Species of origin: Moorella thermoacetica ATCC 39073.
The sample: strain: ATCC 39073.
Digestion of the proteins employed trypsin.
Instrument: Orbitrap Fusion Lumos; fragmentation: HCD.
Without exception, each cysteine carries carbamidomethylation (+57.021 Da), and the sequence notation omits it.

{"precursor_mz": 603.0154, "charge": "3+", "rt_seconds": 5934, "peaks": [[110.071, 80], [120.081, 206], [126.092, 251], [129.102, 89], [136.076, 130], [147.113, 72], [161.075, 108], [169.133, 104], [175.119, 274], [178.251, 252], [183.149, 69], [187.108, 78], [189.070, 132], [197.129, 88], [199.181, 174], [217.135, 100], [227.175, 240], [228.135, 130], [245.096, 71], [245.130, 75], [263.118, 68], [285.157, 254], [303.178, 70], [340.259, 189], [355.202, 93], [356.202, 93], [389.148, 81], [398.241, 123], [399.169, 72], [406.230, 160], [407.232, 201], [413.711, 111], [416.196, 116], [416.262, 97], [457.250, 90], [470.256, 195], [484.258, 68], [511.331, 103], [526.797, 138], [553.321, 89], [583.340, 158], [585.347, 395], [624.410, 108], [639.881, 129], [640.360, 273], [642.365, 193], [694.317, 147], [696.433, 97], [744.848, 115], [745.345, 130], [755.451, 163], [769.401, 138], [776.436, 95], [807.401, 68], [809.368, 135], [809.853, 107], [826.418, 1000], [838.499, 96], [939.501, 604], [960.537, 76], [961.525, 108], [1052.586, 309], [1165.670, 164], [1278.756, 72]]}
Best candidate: MGGK(ac)LLLLLGESHLQR
Reliability: 90%
Mass error: +3.2 ppm
Explained intensity: 61%
Observed mass: 1806.024 Da
Annotation: 826.418 -> y(7), 939.501 -> y(8), 1052.586 -> y(9), 175.119 -> y(1), 640.360 -> y(5), 285.157 -> int. GGK(ac), 126.092 -> imm K(ac)-NH3, 227.175 -> int. LL, 470.256 -> y(8)^2, 642.365 -> b(6), 340.259 -> int. LLL, 199.181 -> int. LL-CO, 1165.670 -> y(10), 755.451 -> b(7), 583.340 -> y(10)^2, 769.401 -> y(6), 526.797 -> y(9)^2, 189.070 -> b(2), 228.135 -> int. GK(ac), 639.881 -> y(11)^2, 398.241 -> int. GGK(ac)L, 416.196 -> b(4), 413.711 -> y(7)^2, 161.075 -> a(2), 416.262 -> y(3), 838.499 -> y(15)^2, 553.321 -> y(4), 110.071 -> imm H, 1278.756 -> y(11), 399.169 -> b(4)-NH3, 303.178 -> y(2)